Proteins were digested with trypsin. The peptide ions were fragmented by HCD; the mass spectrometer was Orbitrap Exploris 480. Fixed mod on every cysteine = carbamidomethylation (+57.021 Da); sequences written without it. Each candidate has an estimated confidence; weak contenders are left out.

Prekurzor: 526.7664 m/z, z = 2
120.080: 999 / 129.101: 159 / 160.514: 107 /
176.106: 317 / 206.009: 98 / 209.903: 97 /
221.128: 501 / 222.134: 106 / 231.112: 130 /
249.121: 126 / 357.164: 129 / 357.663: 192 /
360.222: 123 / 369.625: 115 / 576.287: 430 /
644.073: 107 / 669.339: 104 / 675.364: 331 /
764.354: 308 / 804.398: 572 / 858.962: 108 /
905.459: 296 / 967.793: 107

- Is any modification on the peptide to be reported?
  The answer is no.

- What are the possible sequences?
  FTEVSEGGVK
ID confidence: 0.99

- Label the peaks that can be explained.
  imm(F): 120.080
y8: 804.398
a2: 221.128
y6: 576.287
y7: 675.364
y9: 905.459
y1-H2O: 129.101
b2-H2O: 231.112
b2: 249.121
y4: 360.222

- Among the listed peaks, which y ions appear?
  y4, y6, y7, y8 and y9.

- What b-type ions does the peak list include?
  b2.

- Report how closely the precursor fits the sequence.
  The m/z should be 526.7666 in theory, so the error is -0.3 ppm.